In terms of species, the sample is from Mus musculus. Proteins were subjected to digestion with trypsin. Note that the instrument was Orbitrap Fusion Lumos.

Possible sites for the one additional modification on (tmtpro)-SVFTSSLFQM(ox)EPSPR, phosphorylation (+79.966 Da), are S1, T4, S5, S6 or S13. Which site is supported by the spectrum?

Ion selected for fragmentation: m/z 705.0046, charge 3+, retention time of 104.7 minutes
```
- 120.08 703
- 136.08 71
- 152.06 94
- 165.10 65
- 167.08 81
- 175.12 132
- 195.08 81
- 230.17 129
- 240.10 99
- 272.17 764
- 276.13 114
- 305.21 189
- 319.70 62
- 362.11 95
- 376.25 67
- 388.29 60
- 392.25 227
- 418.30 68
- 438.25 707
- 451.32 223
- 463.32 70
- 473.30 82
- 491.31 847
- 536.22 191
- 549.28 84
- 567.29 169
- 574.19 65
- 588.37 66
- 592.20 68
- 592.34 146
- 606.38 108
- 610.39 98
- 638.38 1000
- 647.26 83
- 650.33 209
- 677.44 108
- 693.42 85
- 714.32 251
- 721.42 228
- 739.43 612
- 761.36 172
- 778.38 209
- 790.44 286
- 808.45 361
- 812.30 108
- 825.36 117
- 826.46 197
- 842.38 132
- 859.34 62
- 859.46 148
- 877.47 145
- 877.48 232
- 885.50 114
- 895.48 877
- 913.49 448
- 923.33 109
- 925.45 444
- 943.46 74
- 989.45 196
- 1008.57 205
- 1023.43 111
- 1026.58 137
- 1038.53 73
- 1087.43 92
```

S13 bears the modification, and the peptide is (tmtpro)-SVFTSSLFQM(ox)EPS(ph)PR. Placement on S13 fits y4 at 536.22, b6 at 913.49 and b7 at 1026.58; placement on S6 does not. A fit to y4 at 536.22, b5 at 826.46 and b6 at 913.49 is obtained with S13 and not with S5. With the modification on S13 there is a fit to b4 at 739.43, b5 at 826.46 and b6 at 913.49; with it on T4 there is not.

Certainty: 99%
What each peak is: immonium F = 120.08 | y1 = 175.12 | y2 = 272.17 | int(FQ) = 276.13 | cleaved tag = 305.21 | int(PS(ph)P) = 362.11 | b1 = 392.25 | y4-H3PO4 = 438.25 | a2 = 463.32 | b2-H2O = 473.30 | b2 = 491.31 | y4 = 536.22 | y5-H3PO4 = 567.29 | a3 = 610.39 | b3 = 638.38 | y5-H2O = 647.26 | y6-H3PO4 = 714.32 | b4-H2O = 721.42 | b4 = 739.43 | b5-H2O = 808.45 | y6 = 812.30 | b5 = 826.46 | y7-H3PO4 = 842.38 | a6 = 885.50 | b6-H2O = 895.48 | b6 = 913.49 | y7-NH3 = 923.33 | y8-H3PO4 = 989.45 | b7-H2O = 1008.57 | y8-CH4SO = 1023.43 | b7 = 1026.58 | y8 = 1087.43